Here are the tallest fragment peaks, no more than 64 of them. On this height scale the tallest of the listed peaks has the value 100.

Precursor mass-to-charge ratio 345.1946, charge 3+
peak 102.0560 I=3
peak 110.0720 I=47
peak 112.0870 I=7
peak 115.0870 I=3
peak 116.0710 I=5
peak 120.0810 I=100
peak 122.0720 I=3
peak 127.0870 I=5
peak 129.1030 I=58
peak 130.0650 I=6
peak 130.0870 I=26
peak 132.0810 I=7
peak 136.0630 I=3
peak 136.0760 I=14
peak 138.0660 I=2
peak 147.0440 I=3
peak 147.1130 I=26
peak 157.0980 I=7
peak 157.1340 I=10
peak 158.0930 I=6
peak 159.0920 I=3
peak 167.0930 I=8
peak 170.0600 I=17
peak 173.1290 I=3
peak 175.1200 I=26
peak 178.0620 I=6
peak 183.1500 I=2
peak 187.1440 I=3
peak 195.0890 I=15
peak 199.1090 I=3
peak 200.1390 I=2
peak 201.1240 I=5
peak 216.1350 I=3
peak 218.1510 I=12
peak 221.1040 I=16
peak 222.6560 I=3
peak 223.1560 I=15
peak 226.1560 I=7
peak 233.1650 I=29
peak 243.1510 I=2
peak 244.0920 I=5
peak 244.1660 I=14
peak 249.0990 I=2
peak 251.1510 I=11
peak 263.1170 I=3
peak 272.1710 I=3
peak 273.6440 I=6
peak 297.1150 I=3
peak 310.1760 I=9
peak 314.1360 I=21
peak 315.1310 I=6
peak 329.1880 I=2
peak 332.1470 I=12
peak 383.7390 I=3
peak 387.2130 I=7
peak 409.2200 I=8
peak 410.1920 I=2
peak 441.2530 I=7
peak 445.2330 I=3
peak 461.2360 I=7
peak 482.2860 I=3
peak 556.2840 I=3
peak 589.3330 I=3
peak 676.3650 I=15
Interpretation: FLPSKNEAK
Confidence in the match: confident, 99%
Other contenders: none found
Formula: C47H76N12O14
Calculated mass: 1032.5604 Da
Precursor error: +1.5 ppm
Share of listed intensity explained: 44%
Cleavages seen: 6 of 8
Protein: Ribosome biogenesis protein erb1 (erb1, Q7SEM3)
Location: 261-269
Species: Neurospora crassa
Order not fixed by the main ion series: F1-L2, N6-E7
Labelled peaks:
- y1, 147.1130
- y2, 218.1510
- y4, 461.2360
- y5, 589.3330
- y6, 676.3650
- y7^2, 387.2130
- y1-H2O, 129.1030
- y1-NH3, 130.0870
- y2-H2O, 200.1390
- y2-NH3, 201.1240
- b2-H2O, 243.1510
- a2, 233.1650
- internal NEA, 315.1310
- E immonium, 102.0560
- F immonium, 120.0810

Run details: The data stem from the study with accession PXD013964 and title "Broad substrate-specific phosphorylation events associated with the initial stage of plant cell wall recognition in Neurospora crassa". The sample comes from Neurospora crassa. Digested with trypsin. Instrument for these spectra: Q Exactive.